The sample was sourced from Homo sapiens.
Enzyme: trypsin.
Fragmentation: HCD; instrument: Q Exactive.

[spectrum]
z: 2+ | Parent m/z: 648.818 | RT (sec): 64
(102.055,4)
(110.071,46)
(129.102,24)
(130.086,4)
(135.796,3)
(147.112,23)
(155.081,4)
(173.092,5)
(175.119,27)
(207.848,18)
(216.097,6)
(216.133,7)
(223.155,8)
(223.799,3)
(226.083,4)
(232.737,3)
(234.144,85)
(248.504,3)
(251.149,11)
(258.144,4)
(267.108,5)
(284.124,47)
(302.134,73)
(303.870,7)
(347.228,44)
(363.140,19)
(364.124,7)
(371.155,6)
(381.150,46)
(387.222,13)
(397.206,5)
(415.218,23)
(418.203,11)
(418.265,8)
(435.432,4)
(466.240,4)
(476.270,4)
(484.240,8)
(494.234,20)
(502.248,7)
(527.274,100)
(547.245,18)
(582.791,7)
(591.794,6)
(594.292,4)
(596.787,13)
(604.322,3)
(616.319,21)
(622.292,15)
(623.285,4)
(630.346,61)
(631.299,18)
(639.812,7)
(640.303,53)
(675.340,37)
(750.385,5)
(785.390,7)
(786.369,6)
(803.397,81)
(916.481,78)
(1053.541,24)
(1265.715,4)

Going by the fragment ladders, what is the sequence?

In neutral form, the 2+ precursor at m/z 648.818 has a mass of 1295.621 Da.

Stepping through the y ions from the C-terminus, beginning from water plus a proton (19.018):
y1 175.119: +156.101 = R
y3 418.203: +243.084 = perhaps D + Q, or E + N, or G + W (order unknown)
y4 547.245: +129.042 = E
y5 675.340: +128.095 = K
y6 803.397: +128.057 = Q
y7 916.481: +113.084 = L/I
y8 1053.541: +137.060 = H
Last y ion to MH+: 243.09 = perhaps D + Q, or E + N, or G + W (order unknown)

b ladder from the N-terminus, baseline proton = 1.007:
b? 381.150: +380.143 = an unread stretch
b? 494.234: +113.084 = L/I
b? 622.292: +128.058 = Q
b? 750.385: +128.093 = K

These singly charged ions give only part of the sequence: [243.09 Da]HLQKE[243.084 Da]R. Mass does not tell L from I, so L stands for either.

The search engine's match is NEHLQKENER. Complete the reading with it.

NE weighs 243.086, for the gap of 243.09.
NE weighs 243.086, for the gap of 243.084.
Calculated mass 1295.622 Da; observed 1295.621 Da.

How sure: 0.99
Peak identities:
175.12	y1
418.20	y3
547.25	y4
675.34	y5
803.40	y6
916.48	y7
1053.54	y8
527.27	y8²⁺
591.79	y9²⁺
381.15	b3
494.23	b4
622.29	b5
750.39	b6
785.39	y6-H2O
786.37	y6-NH3
582.79	y9-H2O²⁺
226.08	b2-H2O
363.14	b3-H2O
364.12	b3-NH3
216.10	a2
466.24	a4
639.81	precursor-H2O²⁺
640.30	precursor-NH3²⁺
223.16	int HL-CO
251.15	int HL
258.14	int KE
267.11	int EH
102.06	imm E
110.07	imm H